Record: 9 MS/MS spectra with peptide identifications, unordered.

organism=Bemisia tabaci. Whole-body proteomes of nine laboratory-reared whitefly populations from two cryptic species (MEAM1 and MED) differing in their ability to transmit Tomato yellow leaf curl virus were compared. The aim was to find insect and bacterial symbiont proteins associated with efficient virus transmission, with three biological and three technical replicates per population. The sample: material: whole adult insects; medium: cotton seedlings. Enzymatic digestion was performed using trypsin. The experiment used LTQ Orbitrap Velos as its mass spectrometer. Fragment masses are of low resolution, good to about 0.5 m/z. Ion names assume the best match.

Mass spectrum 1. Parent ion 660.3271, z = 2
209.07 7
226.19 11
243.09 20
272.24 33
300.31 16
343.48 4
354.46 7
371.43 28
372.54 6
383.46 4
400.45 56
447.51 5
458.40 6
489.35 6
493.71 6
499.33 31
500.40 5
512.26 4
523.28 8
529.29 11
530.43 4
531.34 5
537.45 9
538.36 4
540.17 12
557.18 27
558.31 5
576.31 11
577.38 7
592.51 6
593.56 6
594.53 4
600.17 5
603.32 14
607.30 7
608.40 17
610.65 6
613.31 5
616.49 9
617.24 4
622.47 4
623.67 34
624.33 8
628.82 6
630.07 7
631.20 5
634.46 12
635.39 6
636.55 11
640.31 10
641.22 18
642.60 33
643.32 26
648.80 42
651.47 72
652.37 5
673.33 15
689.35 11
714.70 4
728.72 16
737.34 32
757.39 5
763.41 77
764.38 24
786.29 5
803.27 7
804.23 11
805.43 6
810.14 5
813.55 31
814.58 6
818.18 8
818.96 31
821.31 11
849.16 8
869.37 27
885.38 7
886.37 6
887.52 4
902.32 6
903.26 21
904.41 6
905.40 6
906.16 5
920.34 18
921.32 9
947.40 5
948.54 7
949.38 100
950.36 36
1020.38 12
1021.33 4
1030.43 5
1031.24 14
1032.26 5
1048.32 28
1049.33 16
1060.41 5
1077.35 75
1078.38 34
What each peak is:
y2 272.24
y3 400.45
y4 499.33
y6 763.41
y7 949.38
y8 1020.38
y9 1077.35
y10(2+) 603.32
b2 243.09
b3 300.31
b5 557.18
b7 821.31
b8 920.34
b9 1048.32
b2-NH3 226.19
b5-NH3 540.17
b6-H2O 640.31
b6-NH3 641.22
b7-H2O 803.27
b7-NH3 804.23
b8-H2O 902.32
b8-NH3 903.26
b9-H2O 1030.43
a5 529.29
prec-H2O(2+) 651.47
y4 13C 500.40
b5 13C 558.31
y6 13C 764.38
b7-NH3 13C 805.43
b8-NH3 13C 904.41
b8 13C 921.32
y7 13C 950.36
y8 13C 1021.33
b9 13C 1049.33
y9 13C 1078.38
Match: NQGAWTYVQPR
Confidence in the match: secure

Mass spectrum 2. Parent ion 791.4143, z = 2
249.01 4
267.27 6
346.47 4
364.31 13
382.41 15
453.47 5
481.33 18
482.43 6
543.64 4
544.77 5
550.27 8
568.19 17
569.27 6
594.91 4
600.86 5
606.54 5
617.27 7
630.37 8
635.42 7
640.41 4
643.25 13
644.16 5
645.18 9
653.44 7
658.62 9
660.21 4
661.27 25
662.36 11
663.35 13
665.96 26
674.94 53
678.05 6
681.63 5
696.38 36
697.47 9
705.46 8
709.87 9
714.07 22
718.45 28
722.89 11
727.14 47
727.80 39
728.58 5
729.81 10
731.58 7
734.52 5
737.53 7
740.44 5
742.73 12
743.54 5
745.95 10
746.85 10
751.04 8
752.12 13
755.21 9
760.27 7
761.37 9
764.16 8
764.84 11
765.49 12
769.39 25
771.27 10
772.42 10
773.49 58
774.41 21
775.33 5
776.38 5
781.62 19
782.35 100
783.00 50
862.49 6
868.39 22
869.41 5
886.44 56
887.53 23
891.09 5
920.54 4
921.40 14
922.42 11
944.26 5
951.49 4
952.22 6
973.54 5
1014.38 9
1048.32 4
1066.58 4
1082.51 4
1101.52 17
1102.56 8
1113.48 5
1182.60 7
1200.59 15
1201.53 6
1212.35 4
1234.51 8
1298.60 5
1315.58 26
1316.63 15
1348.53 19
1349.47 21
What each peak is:
y6 661.27
y8 886.44
y9 1014.38
y10 1101.52
y11 1200.59
y11(2+) 600.86
y12 1315.58
y12(2+) 658.62
y13(2+) 722.89
b4 481.33
b5 568.19
b6 696.38
b8 921.40
b12 1348.53
b12(2+) 674.94
b13(2+) 718.45
y6-H2O 643.25
y8-H2O 868.39
y11-H2O 1182.60
y12-NH3 1298.60
b2-H2O 249.01
b5-H2O 550.27
prec-H2O(2+) 782.35
b4 13C 482.43
b5 13C 569.27
y6-H2O 13C 644.16
y6 13C 662.36
b6 13C 697.47
y8 13C 887.53
y10 13C 1102.56
y11 13C 1201.53
y12 13C 1316.63
Match: HEDVSKPKPSKDSK
Confidence in the match: secure

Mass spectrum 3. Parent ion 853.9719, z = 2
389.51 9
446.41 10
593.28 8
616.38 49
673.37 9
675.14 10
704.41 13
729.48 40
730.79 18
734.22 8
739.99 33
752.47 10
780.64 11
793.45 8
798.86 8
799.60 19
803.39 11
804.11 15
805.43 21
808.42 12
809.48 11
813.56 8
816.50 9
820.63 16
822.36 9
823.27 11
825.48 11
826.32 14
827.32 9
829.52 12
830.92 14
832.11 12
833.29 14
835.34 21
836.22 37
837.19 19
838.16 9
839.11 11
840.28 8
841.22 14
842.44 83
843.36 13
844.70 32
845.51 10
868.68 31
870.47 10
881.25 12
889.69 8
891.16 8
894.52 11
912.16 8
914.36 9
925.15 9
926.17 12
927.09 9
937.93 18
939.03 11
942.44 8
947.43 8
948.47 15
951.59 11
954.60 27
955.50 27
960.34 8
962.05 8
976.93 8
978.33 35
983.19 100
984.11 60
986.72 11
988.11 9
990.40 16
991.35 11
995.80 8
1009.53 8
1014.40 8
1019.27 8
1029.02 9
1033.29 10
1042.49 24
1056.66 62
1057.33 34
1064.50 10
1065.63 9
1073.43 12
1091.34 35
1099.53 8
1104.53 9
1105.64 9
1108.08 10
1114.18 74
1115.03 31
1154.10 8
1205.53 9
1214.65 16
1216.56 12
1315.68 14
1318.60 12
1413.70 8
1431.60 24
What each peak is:
y5 616.38
y6 729.48
y7 842.44
y8 955.50
y9 1042.49
y11 1214.65
y12 1315.68
y13(2+) 739.99
b9 978.33
b10 1091.34
b11 1205.53
b12 1318.60
b13 1431.60
b7-H2O 734.22
b9-H2O 960.34
b10-H2O 1073.43
b13-H2O 1413.70
prec-H2O(2+) 844.70
y7 13C 843.36
Match: DIYTGDSIIINIITR
Confidence in the match: secure

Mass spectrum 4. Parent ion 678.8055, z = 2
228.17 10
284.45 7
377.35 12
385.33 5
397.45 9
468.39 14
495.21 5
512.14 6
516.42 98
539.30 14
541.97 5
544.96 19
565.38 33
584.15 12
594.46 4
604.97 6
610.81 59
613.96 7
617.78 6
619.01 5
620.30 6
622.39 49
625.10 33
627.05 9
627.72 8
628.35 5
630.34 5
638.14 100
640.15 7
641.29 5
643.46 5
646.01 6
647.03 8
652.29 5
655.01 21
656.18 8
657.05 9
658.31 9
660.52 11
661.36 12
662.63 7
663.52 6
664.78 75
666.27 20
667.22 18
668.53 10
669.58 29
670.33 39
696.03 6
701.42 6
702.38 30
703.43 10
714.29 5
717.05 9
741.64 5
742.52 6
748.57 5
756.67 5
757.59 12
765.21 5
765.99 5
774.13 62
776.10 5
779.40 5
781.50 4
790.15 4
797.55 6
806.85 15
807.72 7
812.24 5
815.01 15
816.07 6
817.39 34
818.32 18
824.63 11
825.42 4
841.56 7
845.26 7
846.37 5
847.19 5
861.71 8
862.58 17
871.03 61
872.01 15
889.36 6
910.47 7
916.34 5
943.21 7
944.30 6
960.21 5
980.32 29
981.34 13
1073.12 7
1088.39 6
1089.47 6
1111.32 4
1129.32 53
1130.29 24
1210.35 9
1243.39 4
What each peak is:
y4 468.39
y5 539.30
y6 702.38
y7 817.39
y8 980.32
y9 1129.32
y9(2+) 565.38
y10 1243.39
y10(2+) 622.39
b2 228.17
b5 655.01
b7 889.36
b8 960.21
b10 1210.35
y9-H2O 1111.32
b5-NH3 638.14
b8-NH3 943.21
a4 512.14
prec-H2O(2+) 669.58
b5 13C 656.18
y6 13C 703.43
y8 13C 981.34
y9 13C 1130.29
Match: INC[+45.9877]YDYAAIHK
Confidence in the match: secure

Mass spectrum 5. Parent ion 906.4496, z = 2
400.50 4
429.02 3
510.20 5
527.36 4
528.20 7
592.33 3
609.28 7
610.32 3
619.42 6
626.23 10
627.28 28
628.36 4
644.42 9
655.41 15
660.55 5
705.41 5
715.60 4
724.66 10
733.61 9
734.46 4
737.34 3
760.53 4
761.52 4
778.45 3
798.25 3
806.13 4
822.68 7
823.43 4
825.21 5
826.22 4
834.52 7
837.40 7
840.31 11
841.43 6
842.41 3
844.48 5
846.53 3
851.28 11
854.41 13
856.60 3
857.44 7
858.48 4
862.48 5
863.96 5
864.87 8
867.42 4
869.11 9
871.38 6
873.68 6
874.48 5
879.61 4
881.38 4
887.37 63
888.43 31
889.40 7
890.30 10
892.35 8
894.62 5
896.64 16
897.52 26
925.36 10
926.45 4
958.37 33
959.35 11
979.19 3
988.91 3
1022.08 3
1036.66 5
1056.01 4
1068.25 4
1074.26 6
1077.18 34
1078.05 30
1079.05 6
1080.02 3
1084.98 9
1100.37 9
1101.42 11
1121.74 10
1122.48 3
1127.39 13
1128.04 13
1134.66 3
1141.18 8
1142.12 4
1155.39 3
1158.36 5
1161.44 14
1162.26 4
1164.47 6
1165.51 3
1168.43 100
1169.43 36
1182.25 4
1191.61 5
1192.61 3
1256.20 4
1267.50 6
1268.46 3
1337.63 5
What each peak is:
y8 887.37
y9 958.37
y11 1168.43
b6 644.42
b8 854.41
b9 925.36
b5-NH3 528.20
b6-H2O 626.23
b6-NH3 627.28
b8-NH3 837.40
prec-H2O(2+) 897.52
b6-NH3 13C 628.36
y8 13C 888.43
b9 13C 926.45
y9 13C 959.35
y11 13C 1169.43
Match: QSNSQVPIAPGNSEDLR
Confidence in the match: secure

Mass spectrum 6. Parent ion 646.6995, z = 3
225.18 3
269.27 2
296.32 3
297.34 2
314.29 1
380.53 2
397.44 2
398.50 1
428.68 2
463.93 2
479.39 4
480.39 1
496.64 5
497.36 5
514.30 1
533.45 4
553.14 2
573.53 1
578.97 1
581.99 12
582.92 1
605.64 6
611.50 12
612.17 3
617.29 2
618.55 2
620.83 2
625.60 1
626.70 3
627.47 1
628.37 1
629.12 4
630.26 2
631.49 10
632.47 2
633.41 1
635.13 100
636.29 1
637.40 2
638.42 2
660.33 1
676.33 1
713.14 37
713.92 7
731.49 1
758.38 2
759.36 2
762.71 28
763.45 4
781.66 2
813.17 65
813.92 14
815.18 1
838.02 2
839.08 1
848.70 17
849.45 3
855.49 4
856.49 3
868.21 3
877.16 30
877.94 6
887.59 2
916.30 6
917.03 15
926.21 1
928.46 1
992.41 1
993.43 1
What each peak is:
y8 855.49
y12(2+) 631.49
y13(2+) 713.14
y14(2+) 762.71
y15(2+) 813.17
y16(2+) 848.70
y17(2+) 877.16
b3-H2O 225.18
b8-NH3 759.36
b11-H2O(2+) 533.45
b17-H2O(2+) 838.02
y11(2+) or b12-H2O(2+) 581.99
y8 13C 856.49
Match: ANGATVYVGIHPSNVVIVK
Confidence in the match: secure

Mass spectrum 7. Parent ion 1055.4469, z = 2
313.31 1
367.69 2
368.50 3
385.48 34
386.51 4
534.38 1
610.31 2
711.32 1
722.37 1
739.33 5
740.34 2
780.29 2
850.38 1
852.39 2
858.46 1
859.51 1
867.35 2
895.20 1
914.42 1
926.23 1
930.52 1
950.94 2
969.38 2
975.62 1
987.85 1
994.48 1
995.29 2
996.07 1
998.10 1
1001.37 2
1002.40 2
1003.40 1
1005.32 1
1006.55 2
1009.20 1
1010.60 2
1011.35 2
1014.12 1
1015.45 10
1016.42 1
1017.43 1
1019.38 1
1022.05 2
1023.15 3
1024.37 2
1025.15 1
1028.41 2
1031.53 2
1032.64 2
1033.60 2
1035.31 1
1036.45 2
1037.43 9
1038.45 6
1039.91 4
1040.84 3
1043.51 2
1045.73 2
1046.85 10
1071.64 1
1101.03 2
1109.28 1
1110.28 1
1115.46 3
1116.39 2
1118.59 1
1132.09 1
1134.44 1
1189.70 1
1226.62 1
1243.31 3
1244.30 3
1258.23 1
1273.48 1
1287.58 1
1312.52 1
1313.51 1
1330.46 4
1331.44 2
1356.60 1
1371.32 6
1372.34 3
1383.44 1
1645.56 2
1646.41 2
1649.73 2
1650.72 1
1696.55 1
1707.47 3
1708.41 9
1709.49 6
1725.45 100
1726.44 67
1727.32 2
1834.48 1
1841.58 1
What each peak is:
y7 780.29
y12 1371.32
y15 1725.45
b3 385.48
b6 739.33
b7 852.39
b8 1001.37
b9 1115.46
b10 1243.31
b11 1330.46
y15-H2O 1707.47
y15-NH3 1708.41
b3 13C 386.51
b6 13C 740.34
b9 13C 1116.39
b11 13C 1331.44
y12 13C 1372.34
y15-NH3 13C 1709.49
y15 13C 1726.44
Match: RIDPQELC[+45.9877]NQSPC[+45.9877]GSNTR
Confidence in the match: secure

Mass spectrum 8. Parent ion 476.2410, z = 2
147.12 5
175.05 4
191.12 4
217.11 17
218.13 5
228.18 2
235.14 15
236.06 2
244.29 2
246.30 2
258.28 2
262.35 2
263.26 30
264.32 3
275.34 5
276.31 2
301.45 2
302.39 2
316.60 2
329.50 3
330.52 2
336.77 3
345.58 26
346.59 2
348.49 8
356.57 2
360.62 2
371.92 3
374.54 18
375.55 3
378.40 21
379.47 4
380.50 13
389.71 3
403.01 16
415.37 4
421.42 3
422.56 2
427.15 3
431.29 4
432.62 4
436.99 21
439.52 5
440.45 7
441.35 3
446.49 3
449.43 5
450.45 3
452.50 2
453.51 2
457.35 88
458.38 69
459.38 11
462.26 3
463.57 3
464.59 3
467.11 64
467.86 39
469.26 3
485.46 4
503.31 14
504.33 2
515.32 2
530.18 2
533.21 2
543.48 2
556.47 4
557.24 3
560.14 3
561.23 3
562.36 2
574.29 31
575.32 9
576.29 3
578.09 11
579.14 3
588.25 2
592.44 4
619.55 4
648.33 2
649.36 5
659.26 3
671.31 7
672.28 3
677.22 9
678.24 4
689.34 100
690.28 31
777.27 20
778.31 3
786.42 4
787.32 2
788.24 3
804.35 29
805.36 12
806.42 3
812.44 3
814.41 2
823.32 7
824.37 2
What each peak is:
y1 147.12
y4 503.31
y5 574.29
y6 689.34
y7 804.35
b2 263.26
b5 578.09
b6 677.22
b7 805.36
y6-H2O 671.31
y7-H2O 786.42
b5-H2O 560.14
b6-H2O 659.26
a2 235.14
y7(2+) or b7(2+) 403.01
prec-H2O(2+) 467.11
y4 13C 504.33
y5 13C 575.32
b5 13C 579.14
b6 13C 678.24
y6 13C 690.28
b7 13C 806.42
Match: FDDAEVKK
Confidence in the match: secure

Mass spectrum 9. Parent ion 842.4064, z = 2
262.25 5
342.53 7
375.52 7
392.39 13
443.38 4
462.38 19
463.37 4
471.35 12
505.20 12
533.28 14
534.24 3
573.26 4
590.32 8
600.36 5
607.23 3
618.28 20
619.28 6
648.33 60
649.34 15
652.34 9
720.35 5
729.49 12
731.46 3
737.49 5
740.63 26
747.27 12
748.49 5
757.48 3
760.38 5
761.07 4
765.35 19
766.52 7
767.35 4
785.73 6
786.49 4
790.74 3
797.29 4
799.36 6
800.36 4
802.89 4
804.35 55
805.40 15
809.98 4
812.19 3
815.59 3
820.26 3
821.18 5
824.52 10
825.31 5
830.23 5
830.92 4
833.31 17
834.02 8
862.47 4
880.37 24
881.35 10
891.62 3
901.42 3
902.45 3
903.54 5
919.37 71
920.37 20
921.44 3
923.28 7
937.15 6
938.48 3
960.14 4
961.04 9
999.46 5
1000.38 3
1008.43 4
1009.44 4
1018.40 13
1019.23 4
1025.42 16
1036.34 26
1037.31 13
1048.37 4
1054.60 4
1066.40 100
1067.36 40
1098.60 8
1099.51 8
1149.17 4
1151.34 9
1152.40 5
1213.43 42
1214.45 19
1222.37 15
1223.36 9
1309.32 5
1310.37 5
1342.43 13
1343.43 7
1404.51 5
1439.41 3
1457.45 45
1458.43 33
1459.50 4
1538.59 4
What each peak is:
y2 262.25
y4 462.38
y5 533.28
y6 648.33
y8 804.35
y9 919.37
y10 1066.40
y11 1213.43
y11(2+) 607.23
y12 1342.43
y13 1457.45
y13(2+) 729.49
b4 471.35
b5 618.28
b6 765.35
b7 880.37
b9 1036.34
b10 1151.34
b11 1222.37
y9-H2O 901.42
y10-H2O 1048.37
b5-H2O 600.36
b7-H2O 862.47
b9-H2O 1018.40
b13-H2O 1404.51
a5 590.32
a9 1008.43
y7 or b6-H2O 747.27
prec-H2O(2+) 833.31
y4 13C 463.37
y5 13C 534.24
b5 13C 619.28
y6 13C 649.34
b6 13C 766.52
y8 13C 805.40
b7 13C 881.35
y9 13C 920.37
b9-H2O 13C 1019.23
b9 13C 1037.31
y10 13C 1067.36
b10 13C 1152.40
y11 13C 1214.45
b11 13C 1223.36
y12 13C 1343.43
y13 13C 1458.43
Match: LIDEFFDGVDASIDK
Confidence in the match: secure